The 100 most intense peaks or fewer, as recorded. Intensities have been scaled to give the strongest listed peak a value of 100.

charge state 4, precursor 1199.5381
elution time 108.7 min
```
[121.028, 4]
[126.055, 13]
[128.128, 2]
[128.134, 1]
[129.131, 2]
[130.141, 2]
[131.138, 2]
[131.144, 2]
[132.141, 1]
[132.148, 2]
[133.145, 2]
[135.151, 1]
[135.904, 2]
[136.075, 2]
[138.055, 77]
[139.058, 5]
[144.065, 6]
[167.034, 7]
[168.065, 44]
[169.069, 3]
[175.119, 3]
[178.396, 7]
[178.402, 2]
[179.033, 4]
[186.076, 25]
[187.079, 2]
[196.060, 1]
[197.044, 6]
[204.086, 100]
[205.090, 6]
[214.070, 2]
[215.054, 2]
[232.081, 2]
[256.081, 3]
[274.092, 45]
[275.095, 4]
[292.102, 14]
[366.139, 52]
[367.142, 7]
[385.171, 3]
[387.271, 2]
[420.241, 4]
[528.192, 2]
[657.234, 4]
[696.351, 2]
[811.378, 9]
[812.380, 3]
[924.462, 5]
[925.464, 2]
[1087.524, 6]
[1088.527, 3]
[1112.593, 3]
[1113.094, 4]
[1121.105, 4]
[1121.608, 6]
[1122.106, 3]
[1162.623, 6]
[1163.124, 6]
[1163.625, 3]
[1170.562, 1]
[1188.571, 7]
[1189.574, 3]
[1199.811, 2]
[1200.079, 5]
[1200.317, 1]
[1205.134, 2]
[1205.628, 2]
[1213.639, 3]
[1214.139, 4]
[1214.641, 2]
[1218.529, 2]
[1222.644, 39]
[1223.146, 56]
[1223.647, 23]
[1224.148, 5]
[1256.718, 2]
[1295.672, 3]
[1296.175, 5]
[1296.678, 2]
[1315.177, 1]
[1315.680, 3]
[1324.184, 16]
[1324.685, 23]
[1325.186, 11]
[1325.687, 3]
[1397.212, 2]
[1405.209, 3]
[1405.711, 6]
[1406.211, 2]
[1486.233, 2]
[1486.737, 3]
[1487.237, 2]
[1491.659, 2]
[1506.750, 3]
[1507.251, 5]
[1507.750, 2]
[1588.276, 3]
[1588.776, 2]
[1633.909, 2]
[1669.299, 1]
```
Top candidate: [+304.2071]-DFEDLYTPVN[+2553.9097]GSIVIVR, probability 90%
Elemental formula: C194[13C]7H321N29[15N]2O101
Calculated monoisotopic mass: 4794.1111 Da
Share of listed intensity explained: 84%
Bond coverage: 8 of 16
Labelled peaks: 128.128 = tag reporter, 128.134 = tag reporter, 129.131 = tag reporter, 130.141 = tag reporter, 131.138 = tag reporter, 131.144 = tag reporter, 132.141 = tag reporter, 132.148 = tag reporter, 133.145 = tag reporter, 135.151 = tag reporter, 136.075 = immonium Y, 138.055 = ox HexNAc fragment, 139.058 = ox HexNAc fragment 13C, 144.065 = ox HexNAc fragment, 168.065 = ox HexNAc-2H2O, 169.069 = ox HexNAc-2H2O 13C, 175.119 = y1, 186.076 = ox HexNAc-H2O, 187.079 = ox HexNAc-H2O 13C, 204.086 = ox HexNAc, 205.090 = ox HexNAc 13C, 274.092 = ox NeuAc-H2O, 275.095 = ox NeuAc-H2O 13C, 292.102 = ox NeuAc, 366.139 = ox HexHexNAc, 367.142 = ox HexHexNAc 13C, 387.271 = y3, 420.241 = b1, 528.192 = ox Hex2HexNAc, 657.234 = ox HexHexNAcNeuAc, 696.351 = b3, 811.378 = b4, 812.380 = b4 13C, 924.462 = b5, 925.464 = b5 13C, 1087.524 = b6, 1088.527 = b6 13C, 1121.105 = Y0++, 1121.608 = Y0++ 13C, 1122.106 = Y0++ 13C2, 1170.562 = b7-H2O, 1188.571 = b7, 1189.574 = b7 13C, 1222.644 = Y1++, 1223.146 = Y1++ 13C, 1223.647 = Y1++ 13C2, 1224.148 = Y1++ 13C3, 1295.672 = Y1+Fuc++, 1296.175 = Y1+Fuc++ 13C, 1296.678 = Y1+Fuc++ 13C2, 1324.184 = Y2++, 1324.685 = Y2++ 13C, 1325.186 = Y2++ 13C2, 1325.687 = Y2++ 13C3, 1397.212 = Y2+Fuc++, 1405.209 = Y3++, 1405.711 = Y3++ 13C, 1406.211 = Y3++ 13C2, 1486.233 = Y4++, 1486.737 = Y4++ 13C, 1487.237 = Y4++ 13C2

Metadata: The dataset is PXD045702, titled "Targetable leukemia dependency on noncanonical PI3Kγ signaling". In terms of species, the sample is from Homo sapiens. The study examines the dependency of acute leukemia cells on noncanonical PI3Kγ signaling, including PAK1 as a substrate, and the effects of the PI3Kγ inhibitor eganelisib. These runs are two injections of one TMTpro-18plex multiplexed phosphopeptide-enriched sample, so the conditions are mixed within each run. Conditions of this sample: extract: phosphopeptide enrichment (Fe-NTA). The proteins were cleaved with trypsin. The fragmentation method was HCD, and the measurements were made on Orbitrap Fusion Lumos.